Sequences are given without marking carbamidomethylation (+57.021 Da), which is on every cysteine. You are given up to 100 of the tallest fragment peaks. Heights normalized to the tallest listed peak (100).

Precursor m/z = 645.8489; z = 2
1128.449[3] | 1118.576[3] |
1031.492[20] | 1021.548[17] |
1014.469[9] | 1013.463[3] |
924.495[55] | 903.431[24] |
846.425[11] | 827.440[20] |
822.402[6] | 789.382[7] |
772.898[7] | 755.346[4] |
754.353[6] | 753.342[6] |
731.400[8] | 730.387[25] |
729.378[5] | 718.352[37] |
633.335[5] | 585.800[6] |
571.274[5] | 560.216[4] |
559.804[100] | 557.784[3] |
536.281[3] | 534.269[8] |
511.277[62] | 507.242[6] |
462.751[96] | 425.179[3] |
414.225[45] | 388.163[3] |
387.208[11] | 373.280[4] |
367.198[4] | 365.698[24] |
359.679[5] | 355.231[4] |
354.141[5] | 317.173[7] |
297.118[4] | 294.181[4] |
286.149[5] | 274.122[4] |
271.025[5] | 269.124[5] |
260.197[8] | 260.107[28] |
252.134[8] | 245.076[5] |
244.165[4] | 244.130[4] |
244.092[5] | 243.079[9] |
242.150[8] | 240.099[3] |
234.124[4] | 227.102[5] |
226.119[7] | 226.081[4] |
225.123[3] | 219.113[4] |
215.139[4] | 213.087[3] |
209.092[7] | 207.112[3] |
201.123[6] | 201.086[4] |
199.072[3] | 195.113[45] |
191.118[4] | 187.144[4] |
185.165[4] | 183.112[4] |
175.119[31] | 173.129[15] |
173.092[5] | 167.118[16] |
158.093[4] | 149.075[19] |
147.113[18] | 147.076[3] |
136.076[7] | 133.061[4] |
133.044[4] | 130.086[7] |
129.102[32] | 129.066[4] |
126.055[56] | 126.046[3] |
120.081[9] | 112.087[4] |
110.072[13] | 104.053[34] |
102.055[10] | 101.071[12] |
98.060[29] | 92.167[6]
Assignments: immonium R-NH3 at 112.09, immonium Y at 136.08, y1-NH3 at 158.09, int. PP-CO at 167.12, b2 at 173.09, y1 at 175.12, int. PP at 195.11, a3 at 242.15, b3-H2O at 252.13, y6 2+ at 365.70, b4 at 367.20, y7 2+ at 414.23, y8 2+ at 462.75, y9 2+ at 511.28, y4 at 536.28, y10 2+ at 559.80, y5 at 633.34, y6 at 730.39, y7 at 827.44, y8 at 924.50, y9 at 1021.55
Assignment: ATPPPPPPPTYR - near certain, 99%
Precursor mass error: +5.0 ppm
Cleavages seen: 8 of 11
Protein match: SH3-containing GRB2-like protein 3-interacting protein 1 (Sgip1, Q8VD37)
Protein positions: 408-419
Organism: Mus musculus
Neutral mass: 1289.683 Da
Stretches of unproven order: A1-T2, P9-Y11

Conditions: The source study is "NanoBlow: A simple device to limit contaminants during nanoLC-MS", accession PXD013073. Species sampled: Mus musculus. Experimental condition: material: brain tryptic digest; dose: 100 ng peptide injected. For digestion, trypsin was used. The measurements used Q Exactive as the mass spectrometer and HCD for fragmentation.